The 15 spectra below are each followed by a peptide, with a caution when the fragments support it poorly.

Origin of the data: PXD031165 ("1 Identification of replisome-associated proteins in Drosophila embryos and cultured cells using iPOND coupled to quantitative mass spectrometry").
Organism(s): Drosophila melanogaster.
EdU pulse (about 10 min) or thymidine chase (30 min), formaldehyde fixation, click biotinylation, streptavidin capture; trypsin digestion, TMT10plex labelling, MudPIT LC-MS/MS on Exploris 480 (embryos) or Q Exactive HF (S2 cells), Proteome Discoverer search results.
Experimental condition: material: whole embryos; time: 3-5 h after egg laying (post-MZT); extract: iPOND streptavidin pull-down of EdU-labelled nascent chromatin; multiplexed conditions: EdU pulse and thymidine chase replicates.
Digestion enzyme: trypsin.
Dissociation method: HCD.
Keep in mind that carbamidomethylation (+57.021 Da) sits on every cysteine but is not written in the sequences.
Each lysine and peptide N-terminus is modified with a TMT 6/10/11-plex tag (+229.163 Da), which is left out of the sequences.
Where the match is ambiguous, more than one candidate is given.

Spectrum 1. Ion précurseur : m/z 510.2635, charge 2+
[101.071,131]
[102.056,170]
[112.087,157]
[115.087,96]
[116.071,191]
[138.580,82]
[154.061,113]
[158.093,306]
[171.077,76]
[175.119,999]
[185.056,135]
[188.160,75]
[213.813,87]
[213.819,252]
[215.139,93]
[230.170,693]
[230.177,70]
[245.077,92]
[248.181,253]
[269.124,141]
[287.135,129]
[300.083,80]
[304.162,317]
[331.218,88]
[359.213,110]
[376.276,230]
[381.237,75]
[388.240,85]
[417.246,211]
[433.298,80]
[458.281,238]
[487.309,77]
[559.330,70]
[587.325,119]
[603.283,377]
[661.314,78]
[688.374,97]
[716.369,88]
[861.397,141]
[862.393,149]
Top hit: no peptide assigned
Measured neutral mass: 1018.512 Da

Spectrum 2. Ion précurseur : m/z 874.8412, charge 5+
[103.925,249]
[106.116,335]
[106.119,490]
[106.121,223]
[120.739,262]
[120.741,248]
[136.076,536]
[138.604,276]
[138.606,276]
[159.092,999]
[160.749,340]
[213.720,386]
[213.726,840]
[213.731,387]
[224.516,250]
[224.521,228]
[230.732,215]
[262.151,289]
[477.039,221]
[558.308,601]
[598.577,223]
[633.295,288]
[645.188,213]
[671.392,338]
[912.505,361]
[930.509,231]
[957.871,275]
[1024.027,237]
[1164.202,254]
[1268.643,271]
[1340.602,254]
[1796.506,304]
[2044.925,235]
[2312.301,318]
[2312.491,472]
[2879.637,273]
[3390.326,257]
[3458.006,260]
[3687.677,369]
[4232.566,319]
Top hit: no peptide assigned
Measured neutral mass: 4369.170 Da

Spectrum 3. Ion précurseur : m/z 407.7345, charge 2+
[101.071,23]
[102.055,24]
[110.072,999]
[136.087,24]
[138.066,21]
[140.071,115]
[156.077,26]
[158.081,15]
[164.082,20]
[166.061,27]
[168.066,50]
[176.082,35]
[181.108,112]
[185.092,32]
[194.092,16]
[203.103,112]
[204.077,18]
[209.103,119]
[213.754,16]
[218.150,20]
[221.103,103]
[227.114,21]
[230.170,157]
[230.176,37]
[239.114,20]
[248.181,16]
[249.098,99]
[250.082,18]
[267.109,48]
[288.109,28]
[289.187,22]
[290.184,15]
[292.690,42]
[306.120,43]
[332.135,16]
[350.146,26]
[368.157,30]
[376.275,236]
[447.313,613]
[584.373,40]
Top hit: no confident match
Measured neutral mass: 813.454 Da

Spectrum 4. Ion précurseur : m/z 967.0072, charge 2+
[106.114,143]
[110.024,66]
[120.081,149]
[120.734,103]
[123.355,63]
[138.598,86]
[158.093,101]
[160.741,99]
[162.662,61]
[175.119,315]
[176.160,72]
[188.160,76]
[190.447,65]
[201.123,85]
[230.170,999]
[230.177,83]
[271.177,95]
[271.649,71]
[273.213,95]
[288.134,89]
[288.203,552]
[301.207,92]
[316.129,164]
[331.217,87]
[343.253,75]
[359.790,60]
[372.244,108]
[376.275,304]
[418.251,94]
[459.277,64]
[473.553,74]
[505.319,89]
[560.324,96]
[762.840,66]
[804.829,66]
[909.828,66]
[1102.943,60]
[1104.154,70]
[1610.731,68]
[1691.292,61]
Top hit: AASTLEDDNATVLDLR (prob. 0.90)
Elemental formula: C78[13C]4H138N21[15N]O31 | Error: -0.2 ppm | Share of listed intensity explained: 48% | Cleavages seen: 6 of 15 | Measured neutral mass: 1932.000 Da | Order not fixed by the main ion series: L5-D14
Peak annotations:
158.093	y1-NH3
175.119	y1
230.170	whole tag
271.177	y2-NH3
273.213	a1
288.203	y2
301.207	b1
372.244	b2
459.277	b3
560.324	b4

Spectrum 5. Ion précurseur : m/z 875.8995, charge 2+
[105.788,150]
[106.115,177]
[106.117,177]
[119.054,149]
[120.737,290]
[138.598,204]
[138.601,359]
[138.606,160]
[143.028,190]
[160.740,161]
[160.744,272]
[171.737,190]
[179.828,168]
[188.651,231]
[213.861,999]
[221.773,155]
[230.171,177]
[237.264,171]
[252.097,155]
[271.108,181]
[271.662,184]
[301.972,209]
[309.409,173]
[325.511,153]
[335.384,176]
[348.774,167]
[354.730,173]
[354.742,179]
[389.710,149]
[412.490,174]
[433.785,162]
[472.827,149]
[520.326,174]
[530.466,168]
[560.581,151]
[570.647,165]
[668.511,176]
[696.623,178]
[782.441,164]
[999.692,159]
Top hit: no confident match
Measured neutral mass: 1749.784 Da

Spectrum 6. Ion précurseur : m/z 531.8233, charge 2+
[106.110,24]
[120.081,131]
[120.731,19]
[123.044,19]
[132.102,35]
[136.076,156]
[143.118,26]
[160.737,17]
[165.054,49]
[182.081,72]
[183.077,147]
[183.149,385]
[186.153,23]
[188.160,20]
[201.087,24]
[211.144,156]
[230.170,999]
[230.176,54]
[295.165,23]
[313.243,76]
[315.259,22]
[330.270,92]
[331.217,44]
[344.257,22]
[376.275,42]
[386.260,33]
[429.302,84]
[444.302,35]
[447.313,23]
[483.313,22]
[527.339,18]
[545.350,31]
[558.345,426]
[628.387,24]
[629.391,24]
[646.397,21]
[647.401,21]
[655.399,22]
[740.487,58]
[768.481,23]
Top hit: FGANLRR (prob. 0.40)
Measured neutral mass: 1061.632 Da
Peak annotations:
120.081	imm. F
230.170	whole tag
331.217	y2
444.302	y3
558.345	y4
629.391	y5

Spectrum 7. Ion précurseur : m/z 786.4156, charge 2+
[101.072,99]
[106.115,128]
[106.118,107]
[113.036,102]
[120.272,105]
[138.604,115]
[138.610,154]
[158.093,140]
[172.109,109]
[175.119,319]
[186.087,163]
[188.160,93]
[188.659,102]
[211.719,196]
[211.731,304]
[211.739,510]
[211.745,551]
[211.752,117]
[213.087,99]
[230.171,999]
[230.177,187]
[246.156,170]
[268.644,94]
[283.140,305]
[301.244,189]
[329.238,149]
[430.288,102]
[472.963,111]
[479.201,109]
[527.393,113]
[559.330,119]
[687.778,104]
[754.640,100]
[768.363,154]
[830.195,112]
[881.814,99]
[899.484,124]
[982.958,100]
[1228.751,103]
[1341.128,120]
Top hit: VTEIDPGQQEAR (prob. 0.70)
Measured neutral mass: 1570.817 Da
Peak annotations:
101.072	imm. Q
158.093	y1-NH3
175.119	y1
230.171	whole tag
246.156	y2
301.244	a1
329.238	b1
430.288	b2
559.330	b3
768.363	y7-NH3

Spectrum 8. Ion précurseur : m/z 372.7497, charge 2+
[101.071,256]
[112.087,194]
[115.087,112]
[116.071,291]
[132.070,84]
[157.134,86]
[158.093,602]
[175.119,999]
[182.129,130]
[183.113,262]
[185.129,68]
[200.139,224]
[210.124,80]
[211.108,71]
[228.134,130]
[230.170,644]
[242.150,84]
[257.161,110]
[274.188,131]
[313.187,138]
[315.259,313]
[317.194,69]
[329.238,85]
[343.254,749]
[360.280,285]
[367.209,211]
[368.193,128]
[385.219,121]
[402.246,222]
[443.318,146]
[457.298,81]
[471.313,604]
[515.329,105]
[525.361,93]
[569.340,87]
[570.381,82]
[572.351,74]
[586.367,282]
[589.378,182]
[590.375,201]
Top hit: no confident match
Measured neutral mass: 743.485 Da

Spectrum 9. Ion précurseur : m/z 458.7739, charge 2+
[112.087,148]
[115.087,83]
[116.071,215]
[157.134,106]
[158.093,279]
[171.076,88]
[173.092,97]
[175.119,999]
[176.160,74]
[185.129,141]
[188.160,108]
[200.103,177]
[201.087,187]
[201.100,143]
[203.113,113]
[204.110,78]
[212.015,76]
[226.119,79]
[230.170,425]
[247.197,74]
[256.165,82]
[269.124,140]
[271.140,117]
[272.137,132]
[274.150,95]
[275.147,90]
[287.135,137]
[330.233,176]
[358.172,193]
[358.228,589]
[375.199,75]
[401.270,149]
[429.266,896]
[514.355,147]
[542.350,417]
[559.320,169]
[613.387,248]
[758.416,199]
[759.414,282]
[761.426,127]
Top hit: VAAAAER (prob. 0.40)
Measured neutral mass: 915.533 Da
Peak annotations:
112.087	imm. R-NH3
158.093	y1-NH3
175.119	y1
230.170	whole tag
287.135	y2-NH3
358.172	y3-NH3
375.199	y3
514.355	a4
542.350	b4
613.387	b5

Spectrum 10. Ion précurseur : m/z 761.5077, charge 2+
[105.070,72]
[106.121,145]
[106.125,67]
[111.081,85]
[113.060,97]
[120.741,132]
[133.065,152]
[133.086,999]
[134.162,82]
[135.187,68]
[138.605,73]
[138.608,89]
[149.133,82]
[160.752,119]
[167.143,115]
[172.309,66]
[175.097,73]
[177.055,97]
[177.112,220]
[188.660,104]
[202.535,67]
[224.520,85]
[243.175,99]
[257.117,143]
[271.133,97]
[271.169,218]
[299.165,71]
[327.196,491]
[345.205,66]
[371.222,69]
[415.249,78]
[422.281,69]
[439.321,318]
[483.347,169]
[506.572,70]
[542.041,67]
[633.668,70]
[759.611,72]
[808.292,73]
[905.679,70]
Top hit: no reliable match
Measured neutral mass: 1521.001 Da

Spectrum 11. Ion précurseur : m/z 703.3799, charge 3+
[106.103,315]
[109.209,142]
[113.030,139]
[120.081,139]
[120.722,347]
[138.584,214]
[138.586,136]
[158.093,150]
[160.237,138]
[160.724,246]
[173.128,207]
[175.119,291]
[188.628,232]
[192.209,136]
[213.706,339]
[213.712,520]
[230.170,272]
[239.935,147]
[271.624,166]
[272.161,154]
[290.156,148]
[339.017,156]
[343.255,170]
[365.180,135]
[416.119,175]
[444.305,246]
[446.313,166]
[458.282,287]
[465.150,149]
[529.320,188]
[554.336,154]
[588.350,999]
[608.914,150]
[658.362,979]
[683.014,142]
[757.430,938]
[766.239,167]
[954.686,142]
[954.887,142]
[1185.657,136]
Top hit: IDAEVLASLAVTMENFR (prob. 0.75)
Measured neutral mass: 2107.118 Da
Peak annotations:
120.081	imm. F
158.093	y1-NH3
175.119	y1
230.170	whole tag
272.161	int LAS
343.255	b1
458.282	b2
529.320	b3
658.362	b4
757.430	b5

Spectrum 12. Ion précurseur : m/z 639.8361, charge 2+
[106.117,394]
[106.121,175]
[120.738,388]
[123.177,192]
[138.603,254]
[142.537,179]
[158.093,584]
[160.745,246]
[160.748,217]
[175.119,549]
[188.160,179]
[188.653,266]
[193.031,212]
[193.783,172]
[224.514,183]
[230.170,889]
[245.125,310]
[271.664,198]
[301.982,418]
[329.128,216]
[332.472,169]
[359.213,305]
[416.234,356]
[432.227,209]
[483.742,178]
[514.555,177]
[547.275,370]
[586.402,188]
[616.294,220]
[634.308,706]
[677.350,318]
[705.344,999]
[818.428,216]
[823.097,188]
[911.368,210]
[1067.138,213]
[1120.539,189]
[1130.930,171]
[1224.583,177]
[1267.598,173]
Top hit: EGMSALQASR (prob. 0.90)
Elemental formula: C49[13C]4H92N15[15N]O18S | Error: -1.9 ppm | Share of listed intensity explained: 50% | Cleavages seen: 7 of 9 | Measured neutral mass: 1277.658 Da | Order not fixed by the main ion series: Q7-S9
Peak annotations:
158.093	y1-NH3
175.119	y1
230.170	whole tag
245.125	y2-NH3
359.213	b1
416.234	b2
432.227	y8 2+
547.275	b3
616.294	b4-H2O
634.308	b4
677.350	a5
705.344	b5
818.428	b6

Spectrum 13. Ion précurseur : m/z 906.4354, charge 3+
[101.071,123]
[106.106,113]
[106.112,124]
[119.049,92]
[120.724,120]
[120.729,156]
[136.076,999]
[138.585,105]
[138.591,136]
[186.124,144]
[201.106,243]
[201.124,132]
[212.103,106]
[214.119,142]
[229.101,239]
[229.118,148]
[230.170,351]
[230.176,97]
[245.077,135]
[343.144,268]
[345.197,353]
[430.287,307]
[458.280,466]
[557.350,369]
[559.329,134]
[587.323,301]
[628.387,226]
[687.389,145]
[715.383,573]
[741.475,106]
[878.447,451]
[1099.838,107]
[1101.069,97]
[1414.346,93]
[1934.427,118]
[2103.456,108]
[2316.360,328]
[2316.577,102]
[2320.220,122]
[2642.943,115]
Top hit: DIEQYYSTQIDEMPMNVADLI (prob. 0.80)
Measured neutral mass: 2716.284 Da
Peak annotations:
101.071	imm. Q
136.076	imm. Y
186.124	int NV-CO
201.106	int MP-CO
201.124	int ID-CO
214.119	int NV
229.101	int MP
229.118	int ID
230.170	whole tag
245.077	int DE
343.144	int PMN
345.197	b1
430.287	a2
458.280	b2
559.329	a3
587.323	b3
687.389	a4
715.383	b4
878.447	b5

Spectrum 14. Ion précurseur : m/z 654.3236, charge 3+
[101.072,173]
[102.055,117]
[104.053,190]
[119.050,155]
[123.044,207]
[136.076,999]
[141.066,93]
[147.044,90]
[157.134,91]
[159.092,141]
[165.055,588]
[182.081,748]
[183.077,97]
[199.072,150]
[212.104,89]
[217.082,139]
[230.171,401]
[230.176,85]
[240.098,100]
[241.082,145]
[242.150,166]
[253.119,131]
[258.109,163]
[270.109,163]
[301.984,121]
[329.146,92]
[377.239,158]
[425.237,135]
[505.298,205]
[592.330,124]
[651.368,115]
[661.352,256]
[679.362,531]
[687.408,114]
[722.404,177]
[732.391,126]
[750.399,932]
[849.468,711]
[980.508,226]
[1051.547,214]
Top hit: unknown
Measured neutral mass: 1959.949 Da

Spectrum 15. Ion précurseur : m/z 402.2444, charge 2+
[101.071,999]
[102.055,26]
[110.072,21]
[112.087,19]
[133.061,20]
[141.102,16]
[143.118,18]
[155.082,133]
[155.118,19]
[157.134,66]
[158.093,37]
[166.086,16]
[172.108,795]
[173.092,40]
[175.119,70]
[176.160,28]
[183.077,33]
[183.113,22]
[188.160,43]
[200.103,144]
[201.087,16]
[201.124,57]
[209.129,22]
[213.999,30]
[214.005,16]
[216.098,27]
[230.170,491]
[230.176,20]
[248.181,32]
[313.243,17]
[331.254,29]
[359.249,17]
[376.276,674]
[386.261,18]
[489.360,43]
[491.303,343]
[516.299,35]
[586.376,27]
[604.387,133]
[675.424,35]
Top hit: no confident match
Measured neutral mass: 802.474 Da